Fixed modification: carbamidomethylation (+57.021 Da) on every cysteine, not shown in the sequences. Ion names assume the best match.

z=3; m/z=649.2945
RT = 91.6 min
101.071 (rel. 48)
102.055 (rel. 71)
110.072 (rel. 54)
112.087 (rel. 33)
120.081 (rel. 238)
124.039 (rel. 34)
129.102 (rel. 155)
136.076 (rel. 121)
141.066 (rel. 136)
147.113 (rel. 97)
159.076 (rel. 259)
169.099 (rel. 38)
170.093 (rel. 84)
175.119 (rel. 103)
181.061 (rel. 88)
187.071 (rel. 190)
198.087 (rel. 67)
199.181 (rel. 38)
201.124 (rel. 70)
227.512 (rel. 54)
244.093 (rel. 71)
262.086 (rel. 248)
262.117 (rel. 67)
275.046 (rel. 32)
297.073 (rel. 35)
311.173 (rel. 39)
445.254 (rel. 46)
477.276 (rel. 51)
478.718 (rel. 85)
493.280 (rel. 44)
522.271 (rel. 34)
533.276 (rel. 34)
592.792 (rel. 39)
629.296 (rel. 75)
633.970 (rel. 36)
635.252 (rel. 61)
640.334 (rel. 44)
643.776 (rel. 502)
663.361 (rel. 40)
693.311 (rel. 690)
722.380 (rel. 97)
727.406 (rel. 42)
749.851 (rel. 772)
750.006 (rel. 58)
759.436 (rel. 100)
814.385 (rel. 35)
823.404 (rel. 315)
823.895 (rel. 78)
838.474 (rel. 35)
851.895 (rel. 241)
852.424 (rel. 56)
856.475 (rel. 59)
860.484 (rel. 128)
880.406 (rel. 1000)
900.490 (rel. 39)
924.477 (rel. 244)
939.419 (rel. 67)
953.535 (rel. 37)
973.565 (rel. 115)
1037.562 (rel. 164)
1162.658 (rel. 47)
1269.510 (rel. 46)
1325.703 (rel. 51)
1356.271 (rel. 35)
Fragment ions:
* 175.119 = y1 +R
* 478.718 = y7^2
* 643.776 = y10^2 +NSE
* 693.311 = y11^2 +V
* 749.851 = y12^2 +L
* 851.895 = y14^2 +GF
* 880.406 = y15^2 +G
* 187.071 = b2 +GE
* 244.093 = b3 +G
* 1269.510 = y10-NH3
* 814.385 = y13-H2O^2
* 159.076 = a2
* 262.117 = GGF internal
* 102.055 = Imm-E
* 112.087 = Imm-R-NH3
* 120.081 = Imm-F
Interpretation: GEGGFLVNSEGERFM(+31.99)ER (confidence 35%)
Observed mass: 1944.862 Da

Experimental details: Source organism: Saccharomyces cerevisiae. The sample: material: mitochondria. The digest was prepared with trypsin. Instrument for these spectra: Orbitrap Exploris 480.